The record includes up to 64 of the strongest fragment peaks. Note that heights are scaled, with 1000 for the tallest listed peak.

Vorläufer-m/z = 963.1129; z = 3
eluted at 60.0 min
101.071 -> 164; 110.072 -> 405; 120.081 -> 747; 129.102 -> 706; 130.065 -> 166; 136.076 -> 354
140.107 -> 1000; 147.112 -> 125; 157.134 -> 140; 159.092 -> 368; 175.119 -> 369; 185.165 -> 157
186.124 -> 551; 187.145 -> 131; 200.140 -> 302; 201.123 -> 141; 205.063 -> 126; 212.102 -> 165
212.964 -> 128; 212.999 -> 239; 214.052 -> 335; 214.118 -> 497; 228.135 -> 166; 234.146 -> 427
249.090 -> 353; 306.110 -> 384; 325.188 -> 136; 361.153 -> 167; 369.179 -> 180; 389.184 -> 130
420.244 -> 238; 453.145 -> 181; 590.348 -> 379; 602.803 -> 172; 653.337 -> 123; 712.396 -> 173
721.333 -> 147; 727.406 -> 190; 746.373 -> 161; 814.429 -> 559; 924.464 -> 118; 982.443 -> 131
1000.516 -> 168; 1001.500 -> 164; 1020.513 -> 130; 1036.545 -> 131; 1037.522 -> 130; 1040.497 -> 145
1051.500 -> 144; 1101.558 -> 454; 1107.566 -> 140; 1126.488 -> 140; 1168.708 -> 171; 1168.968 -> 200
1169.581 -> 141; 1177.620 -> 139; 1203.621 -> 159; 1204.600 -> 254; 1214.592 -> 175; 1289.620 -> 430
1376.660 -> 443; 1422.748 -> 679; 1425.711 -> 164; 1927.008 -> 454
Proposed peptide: TM[Oxidation]GM[Oxidation]VNIFNGDADLSGMTWSHGLSVSK
ID confidence: 0.99
Calculated monoisotopic mass: 2886.2987 Da
Error: +6.3 ppm
Explained intensity: 41%
Backbone bonds with an ion: 13 of 26
Neutral mass: 2886.317 Da
Peak labels: 120.081 = Imm-F, 129.102 = y1-18, 814.429 = y8, 1101.558 = y10, 1376.660 = y13, 1289.620 = y12, 234.146 = y2, 110.072 = Imm-H, 306.110 = b3, 590.348 = y6, 159.092 = Imm-W, 249.090 = b2, 420.244 = y4, 727.406 = y7, 453.145 = b4, 1214.592 = y11-18, 1000.516 = y9, 361.153 = internal-M[Oxidation]VN, 389.184 = internal-LSGM, 147.112 = y1

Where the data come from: The proteins were cleaved with trypsin. MS/MS acquired on Q Exactive HF.